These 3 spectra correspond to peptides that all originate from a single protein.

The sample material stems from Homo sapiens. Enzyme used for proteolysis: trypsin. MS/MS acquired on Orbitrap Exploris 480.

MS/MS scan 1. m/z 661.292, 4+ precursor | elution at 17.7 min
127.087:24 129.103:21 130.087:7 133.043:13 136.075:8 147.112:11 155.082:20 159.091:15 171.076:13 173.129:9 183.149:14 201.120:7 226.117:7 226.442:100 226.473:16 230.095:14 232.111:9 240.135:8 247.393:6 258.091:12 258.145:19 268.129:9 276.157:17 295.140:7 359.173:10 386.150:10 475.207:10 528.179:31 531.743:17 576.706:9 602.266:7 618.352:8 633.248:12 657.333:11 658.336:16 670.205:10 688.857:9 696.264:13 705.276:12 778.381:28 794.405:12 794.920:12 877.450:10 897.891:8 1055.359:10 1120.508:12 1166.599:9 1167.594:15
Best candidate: PC(+57.02)QPC(+57.02)HC(+57.02)DPIGSLNEVC(+57.02)VKDEK, probability 99%
Fragment annotation: 147.112 (y1), 276.157 (y2), 618.352 (y5), 778.381 (y6), 877.450 (y7), 794.405 (y14²⁺), 258.091 (b2), 386.150 (b3), 1055.359 (b8), 528.179 (b8²⁺), 576.706 (b9²⁺), 633.248 (b10²⁺), 705.276 (b12²⁺), 129.103 (y1-H2O), 130.087 (y1-NH3), 258.145 (y2-H2O), 696.264 (b12-H2O²⁺), 230.095 (a2), 670.205 (PC(+57.02)HC(+57.02)D internal), 133.043 (immonium C(cam))

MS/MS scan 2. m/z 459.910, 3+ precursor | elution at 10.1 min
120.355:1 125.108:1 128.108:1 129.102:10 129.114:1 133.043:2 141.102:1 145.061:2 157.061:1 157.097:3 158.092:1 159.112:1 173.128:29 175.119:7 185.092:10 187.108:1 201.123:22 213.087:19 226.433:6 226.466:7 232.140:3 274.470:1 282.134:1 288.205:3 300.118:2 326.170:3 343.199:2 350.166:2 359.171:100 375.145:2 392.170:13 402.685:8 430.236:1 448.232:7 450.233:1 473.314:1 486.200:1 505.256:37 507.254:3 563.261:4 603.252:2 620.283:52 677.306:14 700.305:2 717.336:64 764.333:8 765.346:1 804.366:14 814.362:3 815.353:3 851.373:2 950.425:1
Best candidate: IKVSVSSGGDC(+57.02)IR, probability 99%
Fragment annotation: 175.119 (y1), 288.205 (y2), 448.232 (y3), 563.261 (y4), 282.134 (y4²⁺), 620.283 (y5), 677.306 (y6), 764.333 (y7), 851.373 (y8), 950.425 (y9), 158.092 (y1-NH3), 603.252 (y5-NH3), 129.114 (immonium R), 133.043 (immonium C(cam))

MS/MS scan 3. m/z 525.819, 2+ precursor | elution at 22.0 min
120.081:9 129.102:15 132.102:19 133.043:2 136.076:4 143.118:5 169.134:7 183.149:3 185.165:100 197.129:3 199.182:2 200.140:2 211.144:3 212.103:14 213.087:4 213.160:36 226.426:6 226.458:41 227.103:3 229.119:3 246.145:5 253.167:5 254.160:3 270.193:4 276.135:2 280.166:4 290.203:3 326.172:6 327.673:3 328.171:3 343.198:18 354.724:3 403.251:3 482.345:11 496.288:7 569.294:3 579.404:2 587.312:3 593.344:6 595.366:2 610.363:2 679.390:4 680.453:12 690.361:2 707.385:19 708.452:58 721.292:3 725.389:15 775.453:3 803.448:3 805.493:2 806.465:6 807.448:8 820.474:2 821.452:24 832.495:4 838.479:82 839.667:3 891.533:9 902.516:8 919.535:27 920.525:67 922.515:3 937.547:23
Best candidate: IVIRPEPNL, probability 99%
Fragment annotation: 132.102 (y1), 246.145 (y2), 343.198 (y3), 569.294 (y5), 725.389 (y6), 838.479 (y7), 937.547 (y8), 213.160 (b2), 482.345 (b4), 579.404 (b5), 290.203 (b5²⁺), 354.724 (b6²⁺), 805.493 (b7), 403.251 (b7²⁺), 919.535 (b8), 229.119 (y2-NH3), 326.172 (y3-NH3), 707.385 (y6-H2O), 820.474 (y7-H2O), 821.452 (y7-NH3), 920.525 (y8-NH3), 902.516 (b8-NH3), 185.165 (a2), 212.103 (PN internal), 227.103 (PE internal), 254.160 (RP internal), 270.193 (IR internal), 496.288 (IRPE internal)

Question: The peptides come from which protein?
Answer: Laminin subunit alpha-2 (LAMA2, P24043).